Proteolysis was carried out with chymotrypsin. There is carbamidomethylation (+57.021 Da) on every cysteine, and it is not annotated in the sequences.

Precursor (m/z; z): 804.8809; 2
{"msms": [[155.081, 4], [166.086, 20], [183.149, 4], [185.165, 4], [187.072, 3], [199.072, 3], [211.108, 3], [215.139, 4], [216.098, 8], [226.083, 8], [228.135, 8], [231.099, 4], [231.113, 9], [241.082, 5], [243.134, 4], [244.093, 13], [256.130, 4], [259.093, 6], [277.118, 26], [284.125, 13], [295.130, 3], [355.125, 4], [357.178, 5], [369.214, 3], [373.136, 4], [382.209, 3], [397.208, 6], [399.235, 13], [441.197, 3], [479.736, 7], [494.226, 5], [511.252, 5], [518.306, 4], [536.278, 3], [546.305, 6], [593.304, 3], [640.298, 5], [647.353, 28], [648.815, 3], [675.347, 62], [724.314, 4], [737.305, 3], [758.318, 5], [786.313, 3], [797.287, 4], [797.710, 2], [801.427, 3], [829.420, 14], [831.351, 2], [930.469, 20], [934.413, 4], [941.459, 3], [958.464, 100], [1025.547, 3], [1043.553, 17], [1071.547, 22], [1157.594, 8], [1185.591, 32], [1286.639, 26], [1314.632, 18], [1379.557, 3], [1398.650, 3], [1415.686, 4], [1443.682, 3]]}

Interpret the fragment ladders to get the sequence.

From precursor m/z 804.8809 and charge 2+, the neutral mass comes to 1607.747 Da.

y series read C-terminus first; origin at water plus a proton (19.018):
y1 166.086: +147.068 = F
y2 295.130: +129.044 = E
y 934.413: +639.283 = an unresolved gap
MH+ minus the last y ion: 674.34 = an unresolved gap

From the N-terminus, the b series, with one proton (1.007) as its origin:
b2 243.134: +242.127 = maybe E + L/I, or K + N; order not shown
b3 399.235: +156.101 = R
b4 546.305: +147.070 = F
b5 675.347: +129.042 = E
b7 829.420: +154.073 = maybe G + P; order not shown
b8 958.464: +129.044 = E
b9 1071.547: +113.083 = L/I
b10 1185.591: +114.044 = N
b11 1314.632: +129.041 = E
b12 1443.682: +129.050 = E
From the final b ion to the whole peptide (MH+ minus water): 147.06 = F

What the steps support is <242.127>RFE<154.073>ELNEEF; they leave the rest open. Each L may be isoleucine.

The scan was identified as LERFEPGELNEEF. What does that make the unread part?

Gap 242.127 -> LE (242.127)
Gap 154.073 -> PG (154.074)
The whole peptide comes to 1607.747 Da, against 1607.747 measured.

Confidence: secure, 99%
Peak identities:
m/z 155.081: int. PG
m/z 166.086: y1
m/z 187.072: int. GE
m/z 215.139: a2
m/z 216.098: int. NE-CO
m/z 226.083: int. NE-H2O
m/z 228.135: int. LN
m/z 231.099: int. EE-CO
m/z 241.082: int. EE-H2O
m/z 243.134: b2
m/z 244.093: int. NE
m/z 259.093: int. EE
m/z 277.118: y2-H2O
m/z 284.125: int. EPG
m/z 295.130: y2
m/z 355.125: int. NEE-H2O
m/z 357.178: int. ELN
m/z 373.136: int. NEE
m/z 382.209: b3-NH3
m/z 397.208: int. PGEL
m/z 399.235: b3
m/z 479.736: b8^2
m/z 511.252: int. PGELN
m/z 518.306: a4
m/z 536.278: b9^2
m/z 546.305: b4
m/z 593.304: b10^2
m/z 640.298: int. PGELNE
m/z 647.353: a5
m/z 648.815: b11-H2O^2
m/z 675.347: b5
m/z 801.427: a7
m/z 829.420: b7
m/z 930.469: a8
m/z 934.413: y8
m/z 958.464: b8
m/z 1043.553: a9
m/z 1071.547: b9
m/z 1157.594: a10
m/z 1185.591: b10
m/z 1286.639: a11
m/z 1314.632: b11
m/z 1415.686: a12
m/z 1443.682: b12